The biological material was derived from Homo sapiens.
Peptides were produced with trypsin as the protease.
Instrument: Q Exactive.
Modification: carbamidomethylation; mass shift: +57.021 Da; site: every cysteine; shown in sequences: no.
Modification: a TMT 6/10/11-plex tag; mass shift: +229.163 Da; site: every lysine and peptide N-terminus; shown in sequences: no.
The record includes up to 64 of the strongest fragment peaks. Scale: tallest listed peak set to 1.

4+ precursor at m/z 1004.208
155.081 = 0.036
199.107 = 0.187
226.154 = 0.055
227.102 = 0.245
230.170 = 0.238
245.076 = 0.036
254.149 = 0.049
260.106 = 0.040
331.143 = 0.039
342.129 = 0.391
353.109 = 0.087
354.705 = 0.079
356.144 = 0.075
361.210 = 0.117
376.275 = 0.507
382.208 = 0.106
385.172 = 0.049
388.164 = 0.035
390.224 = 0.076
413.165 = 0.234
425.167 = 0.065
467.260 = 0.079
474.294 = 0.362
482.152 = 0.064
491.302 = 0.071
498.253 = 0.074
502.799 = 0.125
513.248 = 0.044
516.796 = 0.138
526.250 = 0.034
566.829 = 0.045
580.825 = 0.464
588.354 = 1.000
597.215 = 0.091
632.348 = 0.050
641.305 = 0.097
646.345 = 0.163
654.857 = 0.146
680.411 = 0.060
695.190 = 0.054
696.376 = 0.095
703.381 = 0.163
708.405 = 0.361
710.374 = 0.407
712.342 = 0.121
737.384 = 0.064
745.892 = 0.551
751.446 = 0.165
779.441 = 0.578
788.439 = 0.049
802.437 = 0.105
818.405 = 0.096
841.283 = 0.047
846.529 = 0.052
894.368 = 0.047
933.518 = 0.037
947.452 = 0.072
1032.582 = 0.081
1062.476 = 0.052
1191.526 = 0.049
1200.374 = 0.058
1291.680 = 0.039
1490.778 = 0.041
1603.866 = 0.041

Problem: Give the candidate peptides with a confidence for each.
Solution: MLPHAPGVQMQAIPEDAIPEES[Phospho]GDEDEDDPDK, probability 0.99

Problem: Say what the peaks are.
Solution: int. PG at 155.081, int. PE-CO at 199.107, int. PE at 227.102, intact tag at 230.170, int. ED at 245.076, int. PGV at 254.149, int. QM at 260.106, int. MQA at 331.143, int. PED at 342.129, b4 2+ at 354.705, int. PEE at 356.144, b1 at 361.210, y1 at 376.275, int. PGVQ at 382.208, int. QMQ at 388.164, b5 2+ at 390.224, int. PEDA at 413.165, b7 2+ at 467.260, b2 at 474.294, y2 at 491.302, int. PGVQM at 513.248, b8 2+ at 516.796, int. PEDAI at 526.250, b9 2+ at 580.825, y3 at 588.354, int. PGVQMQ at 641.305, b10 2+ at 646.345, a4 at 680.411, int. PEES[Phospho]GD at 695.190, y4 at 703.381, b4 at 708.405, b11 2+ at 710.374, b12-NH3 2+ at 737.384, b12 2+ at 745.892, a5 at 751.446, b5 at 779.441, b13 2+ at 802.437, y5 at 818.405, y14-H3PO4 2+ at 894.368, b7 at 933.518, y6 at 947.452, b8 at 1032.582, y7 at 1062.476, y8 at 1191.526, b10 at 1291.680, b12 at 1490.778, b13 at 1603.866

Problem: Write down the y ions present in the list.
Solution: y1, y2, y3, y4, y5, y6, y7 and y8.

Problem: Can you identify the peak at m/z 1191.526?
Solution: The peak at m/z 1191.526 is assigned to y8, which represents the last 8 residues (EDEDDPDK), charge 1+.

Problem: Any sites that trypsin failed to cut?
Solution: No missed cleavages.

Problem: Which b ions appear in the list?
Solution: b1, b2, b4, b5, b7, b8, b9, b10, b11, b12 and b13.